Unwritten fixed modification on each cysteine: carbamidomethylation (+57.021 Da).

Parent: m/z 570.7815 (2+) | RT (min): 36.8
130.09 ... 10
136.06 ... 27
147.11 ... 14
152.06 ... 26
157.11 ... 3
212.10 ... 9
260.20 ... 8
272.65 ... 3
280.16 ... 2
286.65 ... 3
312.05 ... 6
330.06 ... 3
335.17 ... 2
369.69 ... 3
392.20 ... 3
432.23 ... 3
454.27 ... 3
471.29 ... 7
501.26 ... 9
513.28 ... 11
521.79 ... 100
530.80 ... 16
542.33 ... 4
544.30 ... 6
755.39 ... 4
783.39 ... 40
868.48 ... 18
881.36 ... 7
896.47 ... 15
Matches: {"RQFS(ph)APNLK": 0.99}
Modified residues: phosphorylation on S4 | Molecular formula: C47H78N15O16P | Calculated mass: 1139.5489 Da | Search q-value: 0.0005 | Source protein: Isoform 3 of Kinesin-like protein KIF1B (KIF1B, O60333-3) | Position in protein: 1138-1146 | Precursor neutral mass: 1139.548 Da | Stretches of unproven order: R1-F3, P6-N7
Annotated peaks: 147.11 [y1], 260.20 [y2], 471.29 [y4], 542.33 [y5], 432.23 [b3], 881.36 [b7], 130.09 [y1-17], 454.27 [y4-17], 501.26 [b4-98], 286.65 [b5-98^2], 335.17 [b6-98^2], 783.39 [b7-98], 392.20 [b7-98^2], 896.47 [b8-98], 521.79 [precursor-98^2], 212.10 [internal-PN]

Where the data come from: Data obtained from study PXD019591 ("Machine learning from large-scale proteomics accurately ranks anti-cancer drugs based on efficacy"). The sample is from Homo sapiens. The sample: material: cancer cell line. The peptides come from proteins digested with trypsin. Measured on Q Exactive Plus.